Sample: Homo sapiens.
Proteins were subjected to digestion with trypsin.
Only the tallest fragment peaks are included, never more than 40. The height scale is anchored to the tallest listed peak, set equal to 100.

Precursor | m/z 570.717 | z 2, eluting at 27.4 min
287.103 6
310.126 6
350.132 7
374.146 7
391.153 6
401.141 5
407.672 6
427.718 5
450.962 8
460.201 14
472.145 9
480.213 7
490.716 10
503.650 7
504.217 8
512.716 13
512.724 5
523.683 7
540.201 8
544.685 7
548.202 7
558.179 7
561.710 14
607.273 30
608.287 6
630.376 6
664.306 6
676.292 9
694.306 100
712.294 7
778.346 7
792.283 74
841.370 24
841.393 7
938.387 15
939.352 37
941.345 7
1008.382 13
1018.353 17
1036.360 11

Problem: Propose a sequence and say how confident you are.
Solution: NSFSFS(ph)DEK
ID confidence: 99%

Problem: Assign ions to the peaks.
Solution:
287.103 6 ?
310.126 6 ?
350.132 7 ?
374.146 7 ?
391.153 6 ?
401.141 5 ?
407.672 6 ?
427.718 5 ?
450.962 8 ?
460.201 14 y4-H3PO4
472.145 9 ?
480.213 7 ?
490.716 10 ?
503.650 7 ?
504.217 8 ?
512.716 13 ?
512.724 5 ?
523.683 7 ?
540.201 8 ?
544.685 7 ?
548.202 7 ?
558.179 7 y4
561.710 14 prec-H2O(2+)
607.273 30 y5-H3PO4
608.287 6 ?
630.376 6 ?
664.306 6 ?
676.292 9 ?
694.306 100 y6-H3PO4
712.294 7 ?
778.346 7 ?
792.283 74 y6
841.370 24 y7-H3PO4
841.393 7 ?
938.387 15 ?
939.352 37 y7
941.345 7 ?
1008.382 13 y8-H2O
1018.353 17 ?
1036.360 11 ?

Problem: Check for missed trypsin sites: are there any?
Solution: No.

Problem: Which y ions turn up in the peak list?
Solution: y4, y6 and y7.

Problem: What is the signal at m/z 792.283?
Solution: m/z 792.283 is assigned as y6, that is, the last 6 residues (SFSDEK), charge 1+.